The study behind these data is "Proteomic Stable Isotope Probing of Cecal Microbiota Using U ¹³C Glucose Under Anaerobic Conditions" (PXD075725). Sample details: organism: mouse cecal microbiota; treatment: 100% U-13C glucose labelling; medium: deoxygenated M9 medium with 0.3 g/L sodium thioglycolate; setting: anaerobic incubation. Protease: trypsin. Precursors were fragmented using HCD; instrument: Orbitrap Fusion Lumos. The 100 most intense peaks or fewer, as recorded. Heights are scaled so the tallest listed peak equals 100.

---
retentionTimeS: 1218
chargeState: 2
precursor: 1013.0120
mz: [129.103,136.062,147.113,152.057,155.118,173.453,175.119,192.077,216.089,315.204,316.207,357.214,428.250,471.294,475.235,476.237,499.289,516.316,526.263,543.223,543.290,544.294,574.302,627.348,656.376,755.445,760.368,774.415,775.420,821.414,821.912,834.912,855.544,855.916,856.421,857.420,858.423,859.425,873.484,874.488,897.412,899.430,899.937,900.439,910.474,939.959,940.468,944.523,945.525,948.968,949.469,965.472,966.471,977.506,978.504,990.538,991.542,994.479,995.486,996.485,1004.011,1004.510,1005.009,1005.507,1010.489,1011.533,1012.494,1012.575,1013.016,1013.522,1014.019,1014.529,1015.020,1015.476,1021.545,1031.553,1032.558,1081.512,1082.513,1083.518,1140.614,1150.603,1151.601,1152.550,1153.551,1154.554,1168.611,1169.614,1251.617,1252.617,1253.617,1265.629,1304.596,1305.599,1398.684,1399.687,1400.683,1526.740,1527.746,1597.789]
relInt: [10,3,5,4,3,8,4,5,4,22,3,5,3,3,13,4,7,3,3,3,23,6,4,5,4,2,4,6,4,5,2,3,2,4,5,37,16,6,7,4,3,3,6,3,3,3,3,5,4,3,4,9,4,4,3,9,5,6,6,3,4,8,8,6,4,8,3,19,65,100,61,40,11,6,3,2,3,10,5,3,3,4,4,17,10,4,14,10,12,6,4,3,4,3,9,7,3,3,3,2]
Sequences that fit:
  KVEAAQFVASHPGEVC(+57.02)PAK, very high, 99%
Calculated monoisotopic mass: 2024.0149 Da; Mass error: -2.7 ppm; Cleavages seen: 16 of 18; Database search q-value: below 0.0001; Order not fixed by the main ion series: G13-E14, P17-A18
Marked peaks: 1013.522 = parent(2+)+i | 1013.016 = parent(2+) | 1014.019 = parent(2+)+2i | 1014.529 = parent(2+)+3i | 857.420 = y8 | 315.204 = y3 | 1152.550 = y11 | 858.423 = y8+i | 1168.611 = b11 | 475.235 = y4 | 1251.617 = y12 | 129.103 = y1-H2O | 1169.614 = b11+i | 1081.512 = y10 | 1153.551 = y11+i | 1398.684 = y13 | 1005.009 = parent-NH3(2+)+i | 1004.510 = parent-NH3(2+) | 873.484 = b8 | 1399.687 = y13+i | 499.289 = b5 | 1005.507 = parent-NH3(2+)+2i | 859.425 = y8+2i | 899.937 = y17(2+)+i | 995.486 = y9+i | 774.415 = b7 | 994.479 = y9 | 1252.617 = y12+i | 627.348 = b6 | 357.214 = b3 | 944.523 = b9 | 1082.513 = y10+i | 856.421 = b16(2+)+i | 147.113 = y1 | 1150.603 = b11-H2O | 1004.011 = parent-H2O(2+) | 874.488 = b8+i | 574.302 = y5 | 1154.554 = y11+2i | 949.469 = y18(2+)+i | 476.237 = y4+i | 945.525 = b9+i | 1253.617 = y12+2i | 760.368 = y7 | 855.916 = b16(2+) | 775.420 = b7+i | 1151.601 = b11-H2O+i | 900.439 = y17(2+)+2i | 1400.683 = y13+2i | 1083.518 = y10+2i | 996.485 = y9+2i | 899.430 = y17(2+) | 939.959 = b18(2+) | 948.968 = y18(2+) | 1526.740 = y14 | 1527.746 = y14+i | 471.294 = a5 | 428.250 = b4 | 940.468 = b18(2+)+i | 316.207 = y3+i | 1140.614 = a11 | 543.223 = internal-PGEVC(+57.02) | 834.912 = y16(2+) | 1032.558 = b10+i | 1597.789 = y15 | 1031.553 = b10